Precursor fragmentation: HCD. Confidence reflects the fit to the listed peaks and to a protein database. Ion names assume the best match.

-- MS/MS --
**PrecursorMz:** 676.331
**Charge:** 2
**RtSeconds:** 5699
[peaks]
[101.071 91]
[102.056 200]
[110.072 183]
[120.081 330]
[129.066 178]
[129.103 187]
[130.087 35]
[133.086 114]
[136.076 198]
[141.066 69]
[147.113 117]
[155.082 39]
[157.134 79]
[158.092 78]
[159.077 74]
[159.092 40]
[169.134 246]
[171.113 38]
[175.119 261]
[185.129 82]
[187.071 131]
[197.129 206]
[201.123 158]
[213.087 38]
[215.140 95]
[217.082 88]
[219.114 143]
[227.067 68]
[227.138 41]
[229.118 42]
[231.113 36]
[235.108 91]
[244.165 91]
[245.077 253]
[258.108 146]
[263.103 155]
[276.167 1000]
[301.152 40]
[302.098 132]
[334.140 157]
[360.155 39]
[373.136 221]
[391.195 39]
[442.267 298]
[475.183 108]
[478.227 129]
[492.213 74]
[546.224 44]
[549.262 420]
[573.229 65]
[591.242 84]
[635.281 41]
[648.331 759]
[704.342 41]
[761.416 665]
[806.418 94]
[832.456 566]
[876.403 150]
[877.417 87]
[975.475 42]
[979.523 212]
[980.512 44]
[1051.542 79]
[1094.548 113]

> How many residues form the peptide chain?
Length: 13 residues.

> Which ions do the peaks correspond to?
175.119 is y(1) +R | 276.167 is y(2) +T | 391.195 is y(3) +D | 478.227 is y(4) +S | 549.262 is y(5) +A | 648.331 is y(6) +V | 761.416 is y(7) +I | 832.456 is y(8) +A | 979.523 is y(9) +F | 1094.548 is y(10) +D | 129.066 is b(2) +AG | 258.108 is b(3) +E | 373.136 is b(4) +D | 591.242 is b(6) +FA | 158.092 is y(1)-17 | 573.229 is b(6)-18 | 101.071 is a(2) | 141.066 is AS-18 internal | 157.134 is AI-28 internal | 159.077 is AS internal | 171.113 is VA internal | 185.129 is AI internal | 187.071 is GE internal | 217.082 is DT internal | 219.114 is FA internal | 227.067 is ED-18 internal | 235.108 is DF-28 internal | 245.077 is ED internal | 263.103 is DF internal | 302.098 is GED internal | 334.140 is DFA internal | 102.056 is immonium E | 120.081 is immonium F

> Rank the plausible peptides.
AGEDFAIVASDTR [confident, 99%]

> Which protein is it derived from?
Proteasome subunit beta type-1 (PSMB1, P20618), residues 44 to 56.

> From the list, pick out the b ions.
b2, b3, b4 and b6.